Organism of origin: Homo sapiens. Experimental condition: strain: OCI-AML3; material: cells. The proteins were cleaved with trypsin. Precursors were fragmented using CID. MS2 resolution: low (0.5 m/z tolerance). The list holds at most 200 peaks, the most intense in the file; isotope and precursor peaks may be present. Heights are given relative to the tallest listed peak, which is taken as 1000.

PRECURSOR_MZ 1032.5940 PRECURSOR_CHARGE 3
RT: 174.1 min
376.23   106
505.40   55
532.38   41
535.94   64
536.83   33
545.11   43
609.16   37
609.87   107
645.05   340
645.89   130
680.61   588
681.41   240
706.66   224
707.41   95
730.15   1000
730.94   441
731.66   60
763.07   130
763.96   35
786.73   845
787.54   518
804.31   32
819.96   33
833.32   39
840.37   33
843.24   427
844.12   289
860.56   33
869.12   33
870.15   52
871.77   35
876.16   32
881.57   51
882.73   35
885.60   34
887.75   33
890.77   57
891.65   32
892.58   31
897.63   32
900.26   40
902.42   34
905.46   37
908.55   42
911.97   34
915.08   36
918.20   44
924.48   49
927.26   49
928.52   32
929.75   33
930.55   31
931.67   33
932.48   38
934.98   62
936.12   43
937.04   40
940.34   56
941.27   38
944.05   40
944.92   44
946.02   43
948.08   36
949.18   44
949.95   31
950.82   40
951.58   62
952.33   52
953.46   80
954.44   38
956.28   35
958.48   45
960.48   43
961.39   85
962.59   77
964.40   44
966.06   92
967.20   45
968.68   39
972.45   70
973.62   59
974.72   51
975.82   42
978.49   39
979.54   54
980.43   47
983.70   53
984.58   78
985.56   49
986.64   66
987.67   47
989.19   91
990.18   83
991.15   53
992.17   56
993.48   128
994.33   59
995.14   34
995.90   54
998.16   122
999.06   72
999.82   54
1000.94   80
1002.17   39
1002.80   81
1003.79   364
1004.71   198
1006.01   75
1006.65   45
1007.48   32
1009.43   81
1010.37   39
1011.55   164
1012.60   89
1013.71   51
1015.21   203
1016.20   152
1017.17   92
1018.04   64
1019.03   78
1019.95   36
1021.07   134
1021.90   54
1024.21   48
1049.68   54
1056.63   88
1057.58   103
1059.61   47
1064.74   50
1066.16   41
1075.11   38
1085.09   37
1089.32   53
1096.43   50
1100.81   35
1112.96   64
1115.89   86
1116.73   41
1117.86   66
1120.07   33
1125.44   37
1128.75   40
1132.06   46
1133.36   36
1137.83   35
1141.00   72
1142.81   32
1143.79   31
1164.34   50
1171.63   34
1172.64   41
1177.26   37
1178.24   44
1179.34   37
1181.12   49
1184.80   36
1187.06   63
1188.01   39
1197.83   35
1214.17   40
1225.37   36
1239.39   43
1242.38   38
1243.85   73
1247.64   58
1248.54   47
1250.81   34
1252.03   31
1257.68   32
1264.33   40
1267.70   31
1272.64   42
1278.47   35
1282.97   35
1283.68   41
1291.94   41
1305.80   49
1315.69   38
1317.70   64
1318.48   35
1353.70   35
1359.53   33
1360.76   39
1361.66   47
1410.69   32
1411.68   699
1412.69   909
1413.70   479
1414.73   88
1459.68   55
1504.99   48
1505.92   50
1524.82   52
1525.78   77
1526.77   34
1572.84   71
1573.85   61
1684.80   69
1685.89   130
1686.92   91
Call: (+229.16)-TVPVFESVEAAVLLPEEPVSQLGVK(+229.16)
How sure: 90%
Mods: a TMT 6/10/11-plex tag on the N-terminus and a TMT 6/10/11-plex tag on K25
Molecular formula: C137[13C]8H237N29[15N]2O42
Mass error: +1.0 ppm
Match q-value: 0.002
From protein: Transducin beta-like protein 3 (TBL3, Q12788)
Protein's organism: Homo sapiens
Neutral mass: 3094.760 Da
Residues the ladder does not order: T1-E6, S7-V12, P15-E17, P18-V24
Fragment ions:
376.23	y1+
1056.63	y8+
1411.68	y11+
706.66	y11++
1524.82	y12+
763.07	y12++
902.42	b6+
730.15	b12++
786.73	b13++
1684.80	b14+
843.24	b14++
1011.55	b17-H2O++
961.39	a7+
645.05	y4+ or b10++